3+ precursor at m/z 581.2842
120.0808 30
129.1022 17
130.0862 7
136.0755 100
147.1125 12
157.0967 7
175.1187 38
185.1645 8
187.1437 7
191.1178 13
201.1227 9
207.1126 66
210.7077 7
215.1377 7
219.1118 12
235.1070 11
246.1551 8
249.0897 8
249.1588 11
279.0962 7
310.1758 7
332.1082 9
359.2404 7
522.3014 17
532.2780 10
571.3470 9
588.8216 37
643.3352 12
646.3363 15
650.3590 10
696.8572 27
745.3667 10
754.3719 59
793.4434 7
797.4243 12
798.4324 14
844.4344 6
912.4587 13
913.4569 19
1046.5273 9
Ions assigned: imm(Y) = 136.0755, y1+ = 175.1187, a2+ = 207.1126, b2+ = 235.1070, int. YD = 279.0962, int. DTD = 332.1082, y8++ = 532.2780, y9++ = 588.8216, y5+ = 643.3352, y10++ = 646.3363, y11++ = 696.8572, y12-H2O++ = 745.3667, y12++ = 754.3719, y8-NH3+ = 1046.5273
Rank 1: AYDTDIYTRPEIER
Match confidence: secure, 99%
Competing matches: none close
Chemical formula: C76H116N20O27; Calculated monoisotopic mass: 1740.8319 Da; Precursor error: -0.6 ppm; Bond coverage: 7 of 13; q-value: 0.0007; Neutral mass: 1740.831 Da

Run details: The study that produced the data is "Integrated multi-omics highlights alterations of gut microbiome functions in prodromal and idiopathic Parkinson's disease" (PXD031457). Recorded for this sample: organism: human gut metagenome; material: feces. Enzymatic digestion was performed using trypsin. MS/MS acquired on Q Exactive HF.